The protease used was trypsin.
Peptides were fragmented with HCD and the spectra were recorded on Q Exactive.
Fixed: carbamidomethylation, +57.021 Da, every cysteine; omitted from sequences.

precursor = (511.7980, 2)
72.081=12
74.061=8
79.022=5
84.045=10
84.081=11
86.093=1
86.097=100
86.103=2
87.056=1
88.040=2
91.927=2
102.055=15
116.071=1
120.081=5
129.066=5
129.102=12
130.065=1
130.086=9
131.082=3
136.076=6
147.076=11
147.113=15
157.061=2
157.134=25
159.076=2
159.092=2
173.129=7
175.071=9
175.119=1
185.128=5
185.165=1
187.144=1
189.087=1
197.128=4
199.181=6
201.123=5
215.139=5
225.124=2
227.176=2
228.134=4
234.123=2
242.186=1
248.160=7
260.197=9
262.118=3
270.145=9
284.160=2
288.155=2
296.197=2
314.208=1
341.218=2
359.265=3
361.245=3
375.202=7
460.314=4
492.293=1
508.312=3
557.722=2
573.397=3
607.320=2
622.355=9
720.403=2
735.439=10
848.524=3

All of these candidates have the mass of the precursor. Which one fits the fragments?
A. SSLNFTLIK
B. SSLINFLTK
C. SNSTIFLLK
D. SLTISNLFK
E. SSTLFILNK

B, peptide SSLINFLTK. Matched b and y ion counts: 6 for A, 9 for B, 2 for C, 2 for D and 3 for E.

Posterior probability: 0.99
Fragment assignments: 74.061 [immonium T], 84.081 [immonium K-NH3], 86.097 [immonium L/I], 87.056 [immonium N], 120.081 [immonium F], 129.102 [y1-H2O+], 130.086 [y1-NH3+], 147.076 [a2+], 147.113 [y1+], 157.061 [b2-H2O+], 173.129 [SL-CO internal], 175.071 [b2+], 187.144 [LT-CO internal], 197.128 [LT-H2O internal], 199.181 [LI-CO internal], 201.123 [SL internal], 215.139 [LT internal], 227.176 [LI internal], 228.134 [IN internal], 234.123 [NF-CO internal], 248.160 [y2+], 262.118 [NF internal], 270.145 [b3-H2O+], 288.155 [b3+], 296.197 [SLI-H2O internal], 314.208 [SLI internal], 341.218 [LIN internal], 361.245 [y3+], 375.202 [INF internal], 508.312 [y4+], 622.355 [y5+], 735.439 [y6+], 848.524 [y7+]